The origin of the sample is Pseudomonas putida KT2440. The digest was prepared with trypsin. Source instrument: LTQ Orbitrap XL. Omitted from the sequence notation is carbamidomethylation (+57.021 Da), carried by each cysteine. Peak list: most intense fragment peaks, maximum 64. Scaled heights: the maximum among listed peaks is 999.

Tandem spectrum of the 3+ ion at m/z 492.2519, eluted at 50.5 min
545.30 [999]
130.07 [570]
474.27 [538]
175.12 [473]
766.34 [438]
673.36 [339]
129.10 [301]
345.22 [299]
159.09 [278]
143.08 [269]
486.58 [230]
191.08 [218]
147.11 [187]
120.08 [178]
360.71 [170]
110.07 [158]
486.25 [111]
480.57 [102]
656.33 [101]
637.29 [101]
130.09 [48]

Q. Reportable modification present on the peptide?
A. Negative.

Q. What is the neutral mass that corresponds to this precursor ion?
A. It comes to 1473.734 Da, via (m/z − 1.00728) × 3.

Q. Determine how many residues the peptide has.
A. Its length is 12 residues.

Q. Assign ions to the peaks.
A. [(159.09, "Imm-W"), (175.12, "y1"), (345.22, "y3"), (474.27, "y4"), (486.25, "precursor-H2O^3"), (486.58, "precursor-NH3^3"), (545.30, "y5"), (673.36, "y6")]

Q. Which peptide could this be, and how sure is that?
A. EKRDWSQAEVAR
Match probability: 90%
Alternatives: n/a

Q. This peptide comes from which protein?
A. Transcriptional regulator, Cro/CI family (PP_0852, Q88PJ8), residues 25 to 36.

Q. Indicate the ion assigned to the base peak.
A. The peak at m/z 545.30 is y5: the last 5 residues (AEVAR), charge 1+.